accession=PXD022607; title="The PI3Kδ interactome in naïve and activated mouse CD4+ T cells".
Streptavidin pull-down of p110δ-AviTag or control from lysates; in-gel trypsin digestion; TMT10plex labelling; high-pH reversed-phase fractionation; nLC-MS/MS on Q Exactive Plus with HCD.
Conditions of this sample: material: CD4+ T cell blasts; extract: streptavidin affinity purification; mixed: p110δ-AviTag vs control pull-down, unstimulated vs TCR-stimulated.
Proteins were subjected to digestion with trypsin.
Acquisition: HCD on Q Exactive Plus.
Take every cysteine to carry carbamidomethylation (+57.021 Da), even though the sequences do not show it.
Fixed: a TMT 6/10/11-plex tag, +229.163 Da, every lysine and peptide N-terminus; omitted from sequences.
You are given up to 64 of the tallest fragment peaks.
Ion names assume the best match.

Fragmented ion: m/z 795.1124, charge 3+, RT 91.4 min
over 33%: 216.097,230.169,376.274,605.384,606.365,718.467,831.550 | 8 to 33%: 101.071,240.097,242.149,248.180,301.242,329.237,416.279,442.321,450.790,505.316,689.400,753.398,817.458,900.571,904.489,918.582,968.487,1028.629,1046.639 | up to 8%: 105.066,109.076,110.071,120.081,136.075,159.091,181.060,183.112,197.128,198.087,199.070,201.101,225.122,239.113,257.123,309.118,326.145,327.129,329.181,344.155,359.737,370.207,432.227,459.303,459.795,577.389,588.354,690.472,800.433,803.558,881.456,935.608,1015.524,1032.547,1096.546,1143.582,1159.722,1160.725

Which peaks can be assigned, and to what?
ion	m/z
b4	718.467
b3	605.384
y1	376.274
b5	831.550
whole tag	230.169
int. SQ	216.097
y3	606.365
b2	442.321
y2	505.316
b1	329.237
y4-CH4SO	689.400
y6-CH4SO	904.489
Imm-Q	101.071
b6	918.582
b7	1046.639
b7-H2O	1028.629
int. QL	242.149
b6-H2O	900.571
y4	753.398
y6	968.487
a1	301.242
y5-CH4SO	817.458
y7-CH4SO	1032.547
int. QQ	257.123
Imm-Y	136.075
int. SQ-H2O	198.087
a3	577.389
b8	1159.722
b8 iso1	1160.725
int. LSQ	329.181
y5	881.456
int. QQS-H2O	326.145
y3-H2O	588.354
a4	690.472
y5-H2O++	432.227
y7	1096.546
int. QQS	344.155
int. QLQ	370.207
a5	803.558

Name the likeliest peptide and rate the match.
1) VLYLLSQLQQSQM(+15.99)TEK [0.99]